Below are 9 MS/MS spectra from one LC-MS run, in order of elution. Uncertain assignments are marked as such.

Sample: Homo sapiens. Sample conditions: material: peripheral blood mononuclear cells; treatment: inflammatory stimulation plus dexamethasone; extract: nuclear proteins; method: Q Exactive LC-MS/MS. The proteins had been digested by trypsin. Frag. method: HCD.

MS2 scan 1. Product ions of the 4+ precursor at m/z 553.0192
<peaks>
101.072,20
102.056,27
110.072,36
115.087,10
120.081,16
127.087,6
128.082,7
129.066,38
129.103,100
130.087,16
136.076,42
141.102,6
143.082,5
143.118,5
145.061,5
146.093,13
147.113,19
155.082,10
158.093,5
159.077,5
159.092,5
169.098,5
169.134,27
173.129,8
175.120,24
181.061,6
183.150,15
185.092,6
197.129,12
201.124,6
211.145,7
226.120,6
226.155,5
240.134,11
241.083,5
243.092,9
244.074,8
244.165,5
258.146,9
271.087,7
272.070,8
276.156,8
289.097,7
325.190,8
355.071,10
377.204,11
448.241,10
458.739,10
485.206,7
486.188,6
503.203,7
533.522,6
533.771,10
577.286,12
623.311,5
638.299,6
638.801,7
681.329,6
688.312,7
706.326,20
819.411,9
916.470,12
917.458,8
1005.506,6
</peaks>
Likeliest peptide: QC[+57.0215]PVQAEKSHGAPLEEATEK
Assignment confidence: 90%
Mods: carbamidomethylation on C2
Backbone bonds with an ion: 9 of 19
Protein match: Microtubule organization protein AKNA (AKNA, Q7Z591)
Ion assignments: a1+ 101.072, imm. E 102.056, imm. H 110.072, y1-H2O+ 129.103, y1-NH3+ 130.087, y1+ 147.113, internal GAP 226.120, y2-H2O+ 258.146, b2-H2O+ 271.087, b2-NH3+ 272.070, y2+ 276.156, b2+ 289.097, internal PVQ 325.190, y3+ 377.204, y4+ 448.241, y8++ 458.739, y5+ 577.286, b12-H2O++ 638.299, b12-H2O++ isotope 638.801, y6+ 706.326, y7+ 819.411, y8+ 916.470

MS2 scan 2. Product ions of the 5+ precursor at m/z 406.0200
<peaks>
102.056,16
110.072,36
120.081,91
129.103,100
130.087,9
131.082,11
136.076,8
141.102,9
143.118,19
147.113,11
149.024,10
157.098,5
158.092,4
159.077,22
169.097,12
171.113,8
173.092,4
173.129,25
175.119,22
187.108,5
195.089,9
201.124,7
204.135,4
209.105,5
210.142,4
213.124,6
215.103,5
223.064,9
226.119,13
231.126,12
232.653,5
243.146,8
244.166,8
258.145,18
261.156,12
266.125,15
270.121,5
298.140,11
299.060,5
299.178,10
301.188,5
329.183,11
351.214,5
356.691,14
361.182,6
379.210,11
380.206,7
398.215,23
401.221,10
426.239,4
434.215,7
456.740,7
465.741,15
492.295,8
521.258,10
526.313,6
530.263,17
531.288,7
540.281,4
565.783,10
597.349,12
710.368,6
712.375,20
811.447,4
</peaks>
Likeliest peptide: TGVAVNKPAEFTVDAKHGGK
Assignment confidence: 99%
Mods: none
Backbone bonds with an ion: 11 of 19
Protein match: Filamin-A (FLNA, P21333)
Ion assignments: imm. E 102.056, imm. H 110.072, imm. F 120.081, y1-H2O+ 129.103, y1-NH3+ 130.087, y3++ 131.082, y1+ 147.113, b2+ 159.077, y2-NH3+ 187.108, y2+ 204.135, y3-H2O+ 243.146, b3+ 258.145, y3+ 261.156, internal PAE 298.140, y6++ 299.178, a4+ 301.188, b4+ 329.183, y7++ 356.691, y4-H2O+ 380.206, y4+ 398.215, internal KPAE 426.239, y5+ 526.313, y6+ 597.349, y7+ 712.375, y8+ 811.447
Probably mixed in: AHGLLAEENRGLGER, 4+, precursor 406.22. Ions: y1+ 175.119, b2+ 209.105, b3+ 266.125, y3+ 361.182, b4+ 379.210, b5+ 492.295, y5+ 531.288

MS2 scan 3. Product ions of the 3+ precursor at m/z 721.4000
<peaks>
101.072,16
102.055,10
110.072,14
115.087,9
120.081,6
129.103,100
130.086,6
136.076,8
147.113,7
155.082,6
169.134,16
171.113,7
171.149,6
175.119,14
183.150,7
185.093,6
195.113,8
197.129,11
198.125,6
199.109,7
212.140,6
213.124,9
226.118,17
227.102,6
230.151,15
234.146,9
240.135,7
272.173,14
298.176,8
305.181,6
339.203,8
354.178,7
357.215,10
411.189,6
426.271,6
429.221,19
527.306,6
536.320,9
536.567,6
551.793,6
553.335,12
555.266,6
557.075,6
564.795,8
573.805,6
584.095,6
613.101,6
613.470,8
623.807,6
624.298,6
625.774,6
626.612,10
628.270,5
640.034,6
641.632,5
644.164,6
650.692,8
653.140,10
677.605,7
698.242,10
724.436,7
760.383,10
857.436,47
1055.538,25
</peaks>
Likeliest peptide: KVEPVPVTKQPTPPSEAAASK at M+1
Assignment confidence: 90%
Mods: none
Backbone bonds with an ion: 8 of 20
Protein match: Kinectin (KTN1, Q86UP2)
Ion assignments: imm. Q 101.072, imm. E 102.055, y1-H2O+ 129.103, y1-NH3+ 130.086, y1+ 147.113, y2+ 234.146, internal PVT 298.176, y3+ 305.181, b3-H2O+ 339.203, b3+ 357.215, internal PPSE 411.189, internal PVTK 426.271, y9++ 429.221, b5+ 553.335, y8+ 760.383, y9+ 857.436, y11+ 1055.538

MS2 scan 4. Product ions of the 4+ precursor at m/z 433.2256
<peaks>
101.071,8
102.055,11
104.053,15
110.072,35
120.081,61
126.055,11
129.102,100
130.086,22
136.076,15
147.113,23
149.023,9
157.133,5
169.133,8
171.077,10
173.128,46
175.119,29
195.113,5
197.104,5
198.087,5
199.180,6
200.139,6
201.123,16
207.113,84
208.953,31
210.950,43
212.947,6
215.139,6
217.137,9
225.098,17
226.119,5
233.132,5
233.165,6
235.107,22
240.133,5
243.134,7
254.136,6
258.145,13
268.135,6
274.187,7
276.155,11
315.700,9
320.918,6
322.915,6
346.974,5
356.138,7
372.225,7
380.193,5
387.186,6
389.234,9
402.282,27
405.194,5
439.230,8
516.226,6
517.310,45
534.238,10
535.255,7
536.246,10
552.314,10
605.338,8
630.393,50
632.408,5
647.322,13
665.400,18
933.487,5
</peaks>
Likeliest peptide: QSLSHMLSAKLEEEK
Assignment confidence: 90%
Mods: none
Backbone bonds with an ion: 6 of 14
Protein match: Coatomer subunit beta (COPB1, P53618)
Ion assignments: a1+ 101.071, imm. E 102.055, imm. M 104.053, imm. H 110.072, y1-H2O+ 129.102, y1-NH3+ 130.086, y1+ 147.113, b2-H2O+ 198.087, y2-H2O+ 258.145, b5-H2O++ 268.135, y2+ 276.155, y3-H2O+ 387.186, y3+ 405.194, y4-H2O+ 516.226, y4+ 534.238, b5-NH3+ 536.246, y5+ 647.322, y8+ 933.487

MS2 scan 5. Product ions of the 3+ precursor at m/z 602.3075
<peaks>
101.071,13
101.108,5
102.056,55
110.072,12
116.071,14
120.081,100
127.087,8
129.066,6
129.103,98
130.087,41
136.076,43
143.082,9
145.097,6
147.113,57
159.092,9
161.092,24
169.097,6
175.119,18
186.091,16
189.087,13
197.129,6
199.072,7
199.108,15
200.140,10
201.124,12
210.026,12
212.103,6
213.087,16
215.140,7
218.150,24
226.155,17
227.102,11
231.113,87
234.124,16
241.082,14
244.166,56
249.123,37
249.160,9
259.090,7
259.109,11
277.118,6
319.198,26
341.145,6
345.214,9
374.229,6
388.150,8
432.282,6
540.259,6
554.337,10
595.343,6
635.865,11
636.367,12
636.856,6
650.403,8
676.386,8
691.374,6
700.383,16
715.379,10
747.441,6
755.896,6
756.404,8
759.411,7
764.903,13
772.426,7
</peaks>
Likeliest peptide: EFEEYIRDKYITAK
Assignment confidence: 99%
Mods: none
Backbone bonds with an ion: 8 of 13
Protein match: Transcription elongation regulator 1 (TCERG1, O14776)
Ion assignments: imm. K 101.108, a1+ 102.056, imm. F 120.081, y1-H2O+ 129.103, y1-NH3+ 130.087, imm. Y 136.076, y1+ 147.113, internal IT-H2O 197.129, y2-H2O+ 200.140, y2-NH3+ 201.124, internal IT 215.140, y2+ 218.150, internal EE-H2O 241.082, a2+ 249.123, internal EE 259.090, b2-H2O+ 259.109, b2+ 277.118, y3+ 319.198, b3-H2O+ 388.150, y4+ 432.282, y5+ 595.343, y10++ 635.865, y10++ isotope 636.367, y11-H2O++ 691.374, y11++ 700.383, y12-H2O++ 755.896, y12-H2O++ isotope 756.404, y12++ 764.903

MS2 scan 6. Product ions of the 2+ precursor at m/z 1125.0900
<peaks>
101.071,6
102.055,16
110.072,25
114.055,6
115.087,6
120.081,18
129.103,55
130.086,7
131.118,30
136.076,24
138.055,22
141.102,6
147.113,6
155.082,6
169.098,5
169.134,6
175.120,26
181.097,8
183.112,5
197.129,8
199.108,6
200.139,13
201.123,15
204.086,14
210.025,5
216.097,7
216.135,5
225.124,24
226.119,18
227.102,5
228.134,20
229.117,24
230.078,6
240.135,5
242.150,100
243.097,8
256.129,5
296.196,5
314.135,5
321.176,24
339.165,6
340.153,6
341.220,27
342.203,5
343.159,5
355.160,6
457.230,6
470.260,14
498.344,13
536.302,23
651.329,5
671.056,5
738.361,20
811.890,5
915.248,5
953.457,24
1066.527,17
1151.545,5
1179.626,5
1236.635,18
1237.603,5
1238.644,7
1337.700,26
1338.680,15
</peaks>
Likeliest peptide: LQVELDNVTGLLSQSDSKSSK at M+1
Assignment confidence: 90%
Mods: none
Backbone bonds with an ion: 13 of 20
Protein match: Myosin-9 (MYH9, P35579)
Ion assignments: imm. Q 101.071, imm. E 102.055, y1-H2O+ 129.103, y1-NH3+ 130.086, y1+ 147.113, y2-H2O+ 216.135, b2-NH3+ 225.124, b2+ 242.150, y3+ 321.176, b3+ 341.220, internal VEL 342.203, internal LDN 343.159, internal VELD 457.230, b4+ 470.260, y5+ 536.302, y6+ 651.329, y7+ 738.361, y9+ 953.457, y10+ 1066.527, y11+ 1179.626, y12+ 1236.635, y13+ 1337.700

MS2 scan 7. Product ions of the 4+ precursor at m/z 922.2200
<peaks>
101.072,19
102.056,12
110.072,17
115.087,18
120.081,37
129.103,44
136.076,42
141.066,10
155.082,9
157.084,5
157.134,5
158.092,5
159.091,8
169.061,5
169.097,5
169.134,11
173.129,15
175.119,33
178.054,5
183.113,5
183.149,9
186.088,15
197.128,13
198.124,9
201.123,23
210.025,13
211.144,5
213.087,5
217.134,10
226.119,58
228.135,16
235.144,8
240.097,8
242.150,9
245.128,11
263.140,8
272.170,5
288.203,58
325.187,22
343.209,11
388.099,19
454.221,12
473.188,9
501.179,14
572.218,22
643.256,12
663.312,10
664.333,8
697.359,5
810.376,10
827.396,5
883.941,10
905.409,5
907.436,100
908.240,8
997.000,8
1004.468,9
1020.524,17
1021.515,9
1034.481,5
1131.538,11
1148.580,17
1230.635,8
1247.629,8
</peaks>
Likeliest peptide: ANPQVGVAFPHIKHNYEC[+57.0215]LVYVQLPFMEDLR at M+1
Assignment confidence: 90%
Mods: carbamidomethylation on C18
Backbone bonds with an ion: 8 of 30
Protein match: X-ray repair cross-complementing protein 5 (XRCC5, P13010)
Ion assignments: imm. Q 101.072, imm. E 102.056, imm. H 110.072, imm. F 120.081, imm. Y 136.076, a2+ 158.092, b2-NH3+ 169.061, y1+ 175.119, internal LP-CO 183.149, b2+ 186.088, internal PQ-CO 198.124, internal LP 211.144, internal FP-CO 217.134, internal PQ 226.119, internal QV 228.135, internal VY-CO 235.144, internal QL 242.150, internal FP 245.128, internal VY 263.140, y2+ 288.203, internal PQV 325.187, y7++ 454.221, y5+ 663.312, y6+ 810.376, y7+ 907.436, y8+ 1020.524, y9-NH3+ 1131.538, y9+ 1148.580, y10-NH3+ 1230.635

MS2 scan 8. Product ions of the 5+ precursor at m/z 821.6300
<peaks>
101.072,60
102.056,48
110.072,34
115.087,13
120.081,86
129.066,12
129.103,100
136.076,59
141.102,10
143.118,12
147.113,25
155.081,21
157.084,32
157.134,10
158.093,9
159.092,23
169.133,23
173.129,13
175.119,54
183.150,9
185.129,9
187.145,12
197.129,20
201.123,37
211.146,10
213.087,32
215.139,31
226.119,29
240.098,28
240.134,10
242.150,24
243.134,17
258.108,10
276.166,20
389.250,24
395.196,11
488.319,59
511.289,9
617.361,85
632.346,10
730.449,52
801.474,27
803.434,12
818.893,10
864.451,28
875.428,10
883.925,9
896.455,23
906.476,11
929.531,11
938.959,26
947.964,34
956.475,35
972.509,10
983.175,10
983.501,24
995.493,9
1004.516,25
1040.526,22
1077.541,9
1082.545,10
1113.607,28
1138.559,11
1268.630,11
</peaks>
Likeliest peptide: EAETLREQLSSANHSLQLASQ[+0.9840]IQKAPDVEQAIEVLTR
Assignment confidence: 40%
Competing matches: EAETLREQLSSANHSLQLASQIQ[+0.9840]KAPDVEQAIEVLTR (prob. 40%); other (prob. 20%)
These differ only in where the modification sits.
Ion assignments (top candidate): imm. Q 101.072, a1+ 102.056, imm. H 110.072, y1-NH3+ 158.093, y1+ 175.119, y2+ 276.166, y3+ 389.250, y4+ 488.319, y5+ 617.361, y6+ 730.449, y7+ 801.474, b15-NH3++ 818.893, b16-NH3++ 875.428, b16++ 883.925, y8+ 929.531, b17-H2O++ 938.959, b17++ 947.964, b27+++ 983.175, b18-H2O++ 995.493, b18++ 1004.516, b23++ 1268.630

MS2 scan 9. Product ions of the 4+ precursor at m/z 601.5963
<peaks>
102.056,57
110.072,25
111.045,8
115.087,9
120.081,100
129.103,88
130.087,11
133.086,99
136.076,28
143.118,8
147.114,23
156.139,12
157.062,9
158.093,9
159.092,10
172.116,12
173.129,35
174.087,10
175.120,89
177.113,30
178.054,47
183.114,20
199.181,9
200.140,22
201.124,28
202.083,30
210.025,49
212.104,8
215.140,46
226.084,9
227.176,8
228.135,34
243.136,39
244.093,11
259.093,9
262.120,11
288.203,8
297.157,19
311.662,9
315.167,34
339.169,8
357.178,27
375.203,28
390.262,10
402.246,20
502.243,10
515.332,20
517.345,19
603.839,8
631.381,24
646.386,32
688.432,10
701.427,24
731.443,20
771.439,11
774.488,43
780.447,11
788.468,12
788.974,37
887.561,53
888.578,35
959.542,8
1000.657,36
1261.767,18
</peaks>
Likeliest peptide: IENLTSAVNSLNFIIKELTKR
Assignment confidence: 99%
Mods: none
Backbone bonds with an ion: 11 of 20
Protein match: Multimerin-1 (MMRN1, Q13201)
Ion assignments: imm. E 102.056, imm. F 120.081, y1-NH3+ 158.093, y1+ 175.120, a2+ 215.140, b2+ 243.136, internal NSL-H2O 297.157, internal NSL 315.167, b3-H2O+ 339.169, b3+ 357.178, internal LNF 375.203, y4+ 517.345, y10++ 631.381, y5+ 646.386, y12++ 731.443, y6+ 774.488, y13++ 788.468, y7+ 887.561, y8+ 1000.657, y10+ 1261.767